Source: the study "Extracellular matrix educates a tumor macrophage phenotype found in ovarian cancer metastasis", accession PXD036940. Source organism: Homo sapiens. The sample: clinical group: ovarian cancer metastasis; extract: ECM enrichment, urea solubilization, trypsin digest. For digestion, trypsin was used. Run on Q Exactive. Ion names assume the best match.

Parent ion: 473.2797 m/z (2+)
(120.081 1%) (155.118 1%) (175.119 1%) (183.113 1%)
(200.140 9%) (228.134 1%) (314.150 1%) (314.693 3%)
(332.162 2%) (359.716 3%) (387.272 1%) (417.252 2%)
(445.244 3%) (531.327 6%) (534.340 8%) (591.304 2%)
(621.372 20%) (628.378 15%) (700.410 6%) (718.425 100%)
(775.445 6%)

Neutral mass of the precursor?
Using (m/z − 1.00728) × 2, the mass is 944.545 Da.

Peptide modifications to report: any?
The answer is no.

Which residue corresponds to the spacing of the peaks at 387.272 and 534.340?
The gap amounts to 147.068; the matching residue is phenylalanine (F) at residue mass 147.068.

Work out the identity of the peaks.
175.12 -> y1, 387.27 -> y3, 534.34 -> y4, 621.37 -> y5, 718.43 -> y6, 359.72 -> y6^2, 228.13 -> b2, 700.41 -> y6-H2O, 200.14 -> a2, 314.15 -> PSF-H2O internal, 332.16 -> PSF internal, 445.24 -> IPSF internal, 120.08 -> imm F

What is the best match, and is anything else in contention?
NIPSFIVR
Confidence: secure, 99%

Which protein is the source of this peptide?
Small ribosomal subunit protein uS4 (RPS9, P46781), residues 143 to 150.

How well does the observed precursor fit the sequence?
Expected m/z 473.2795; deviation +0.5 ppm.

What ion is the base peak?
The ion observed at m/z 718.425 is y6. It represents the last 6 residues (PSFIVR), charge 1+.

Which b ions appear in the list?
b2.